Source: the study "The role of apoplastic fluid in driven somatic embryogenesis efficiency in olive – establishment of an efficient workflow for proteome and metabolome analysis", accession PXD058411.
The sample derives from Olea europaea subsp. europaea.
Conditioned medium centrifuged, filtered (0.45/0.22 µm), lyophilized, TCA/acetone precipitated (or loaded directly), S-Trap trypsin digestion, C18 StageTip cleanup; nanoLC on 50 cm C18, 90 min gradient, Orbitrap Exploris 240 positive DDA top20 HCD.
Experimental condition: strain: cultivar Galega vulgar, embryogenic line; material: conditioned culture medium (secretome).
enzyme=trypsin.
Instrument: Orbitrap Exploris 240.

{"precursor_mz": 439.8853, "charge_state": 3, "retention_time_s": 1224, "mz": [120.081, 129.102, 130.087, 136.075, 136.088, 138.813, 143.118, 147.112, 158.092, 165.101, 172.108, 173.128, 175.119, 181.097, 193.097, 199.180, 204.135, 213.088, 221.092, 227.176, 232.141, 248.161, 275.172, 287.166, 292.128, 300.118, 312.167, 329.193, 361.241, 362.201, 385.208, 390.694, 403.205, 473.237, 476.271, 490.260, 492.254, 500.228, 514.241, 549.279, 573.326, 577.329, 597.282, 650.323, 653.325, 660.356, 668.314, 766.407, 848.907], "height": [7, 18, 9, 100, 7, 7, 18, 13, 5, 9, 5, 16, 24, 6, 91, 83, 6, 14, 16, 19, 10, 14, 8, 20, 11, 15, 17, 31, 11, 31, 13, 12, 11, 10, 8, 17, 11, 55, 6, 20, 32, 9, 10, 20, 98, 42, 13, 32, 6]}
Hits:
1. MRPDPATGYPGR [0.99]
Modified residues: none
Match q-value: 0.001
Protein match: Beta-xylosidase alpha-L-arabinofuranosidase 2-like (OLEA9_A062204, A0A8S0P6X0)
Position in protein: 605-616
Measured neutral mass: 1316.634 Da
Specificity: one end was not made by the enzyme
Order not fixed by the main ion series: M1-P3
Peak identities: 175.12 (y1); 232.14 (y2); 329.19 (y3); 165.10 (y3++); 492.25 (y4); 549.28 (y5); 650.32 (y6); 385.21 (b3); 500.23 (b4); 597.28 (b5); 668.31 (b6); 158.09 (y1-NH3); 312.17 (y3-NH3); 136.08 (Imm-Y)